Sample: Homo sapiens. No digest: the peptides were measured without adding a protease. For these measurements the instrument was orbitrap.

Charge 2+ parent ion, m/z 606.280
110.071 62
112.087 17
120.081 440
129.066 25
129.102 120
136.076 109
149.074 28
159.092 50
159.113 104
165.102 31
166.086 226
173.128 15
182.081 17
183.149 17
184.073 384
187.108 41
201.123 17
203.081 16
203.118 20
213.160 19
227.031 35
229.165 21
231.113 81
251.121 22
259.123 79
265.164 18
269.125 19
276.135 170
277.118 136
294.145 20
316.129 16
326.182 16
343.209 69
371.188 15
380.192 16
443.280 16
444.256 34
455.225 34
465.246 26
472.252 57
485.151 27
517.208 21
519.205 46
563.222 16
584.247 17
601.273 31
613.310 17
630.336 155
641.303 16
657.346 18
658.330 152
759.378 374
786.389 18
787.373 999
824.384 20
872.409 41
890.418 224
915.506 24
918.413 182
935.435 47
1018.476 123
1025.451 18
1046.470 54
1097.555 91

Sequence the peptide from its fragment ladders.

A precursor at m/z 606.280 with charge 2+ means a neutral mass of 1210.545 Da.

For the y series, read from the C-terminus and start from water plus a proton (19.018):
y1 166.086: +147.068 = F
y2 294.145: +128.059 = Q
y ion 1025.451: +731.306 = residues not identified by this step
Mass difference, last y ion to MH+: 186.10 = possibly S + V (order not shown)

b ladder, starting at 1.007 for a proton, read from the N-terminus:
b2 187.108: +186.101 = possibly S + V (order not shown)
b3 343.209: +156.101 = R
b4 472.252: +129.043 = E
b5 658.330: +186.078 = W
b6 787.373: +129.043 = E
b7 918.413: +131.040 = M
b8 1046.470: +128.057 = Q
What remains between the final b ion and the whole peptide (MH+, less water)? 147.07 = F

The steps fix <gap 186.101>REWEMQF, where a mass stands for residues that they leave open.

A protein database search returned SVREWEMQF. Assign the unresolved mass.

186.101 Da is SV, whose residues add up to 186.100.
Calculated mass 1210.544 Da; observed 1210.545 Da.

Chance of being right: 99%
Assignments: b6 = 787.373 | imm F = 120.081 | a6 = 759.378 | y1 = 166.086 | a7 = 890.418 | b7 = 918.413 | y2-H2O = 276.135 | a5 = 630.336 | b5 = 658.330 | y2-NH3 = 277.118 | a8 = 1018.476 | a2 = 159.113 | b3 = 343.209 | b4 = 472.252 | b8 = 1046.470 | imm W = 159.092 | b2 = 187.108 | a4 = 444.256 | b4-NH3 = 455.225 | internal REWE = 601.273 | y2 = 294.145 | y7 = 1025.451 | imm R-NH3 = 112.087 | internal EW = 316.129 | b5-NH3 = 641.303 | b3-NH3 = 326.182